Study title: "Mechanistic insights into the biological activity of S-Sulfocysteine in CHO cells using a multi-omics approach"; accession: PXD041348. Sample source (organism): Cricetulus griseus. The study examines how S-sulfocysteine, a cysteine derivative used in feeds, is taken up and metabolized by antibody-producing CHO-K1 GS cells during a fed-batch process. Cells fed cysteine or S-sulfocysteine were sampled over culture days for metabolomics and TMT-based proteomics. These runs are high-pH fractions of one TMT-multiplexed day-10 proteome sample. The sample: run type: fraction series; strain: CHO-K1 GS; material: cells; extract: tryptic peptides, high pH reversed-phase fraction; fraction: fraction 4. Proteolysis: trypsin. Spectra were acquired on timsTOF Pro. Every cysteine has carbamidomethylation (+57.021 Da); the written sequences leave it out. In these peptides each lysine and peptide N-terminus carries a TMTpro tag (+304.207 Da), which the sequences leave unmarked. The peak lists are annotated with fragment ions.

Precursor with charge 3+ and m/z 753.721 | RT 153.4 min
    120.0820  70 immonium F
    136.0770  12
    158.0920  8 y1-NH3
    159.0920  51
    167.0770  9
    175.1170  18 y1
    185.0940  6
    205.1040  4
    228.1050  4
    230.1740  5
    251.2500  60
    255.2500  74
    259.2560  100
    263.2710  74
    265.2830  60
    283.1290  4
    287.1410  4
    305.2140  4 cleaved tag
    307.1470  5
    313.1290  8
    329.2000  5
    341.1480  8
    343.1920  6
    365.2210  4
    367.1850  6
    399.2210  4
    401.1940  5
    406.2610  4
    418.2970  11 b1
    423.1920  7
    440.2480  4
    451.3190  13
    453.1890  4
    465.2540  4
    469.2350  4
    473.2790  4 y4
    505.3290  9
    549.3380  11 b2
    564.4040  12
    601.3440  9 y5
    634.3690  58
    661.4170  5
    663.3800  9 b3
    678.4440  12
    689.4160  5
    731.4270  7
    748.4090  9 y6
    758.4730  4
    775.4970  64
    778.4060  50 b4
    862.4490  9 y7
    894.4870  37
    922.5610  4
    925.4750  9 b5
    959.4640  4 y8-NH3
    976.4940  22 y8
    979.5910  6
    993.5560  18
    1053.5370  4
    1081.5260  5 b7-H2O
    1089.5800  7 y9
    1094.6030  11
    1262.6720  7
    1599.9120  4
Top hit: LMNDFSSALNNFQAVQR, 99%
Molecular formula: C92[13C]7H156N26[15N]2O30S
Calculated mass: 2258.1438 Da
Matched intensity: 24%
Bonds covered: 12 of 16
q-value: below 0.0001
Order not shown by the fragments: S6-A8, A14-Q16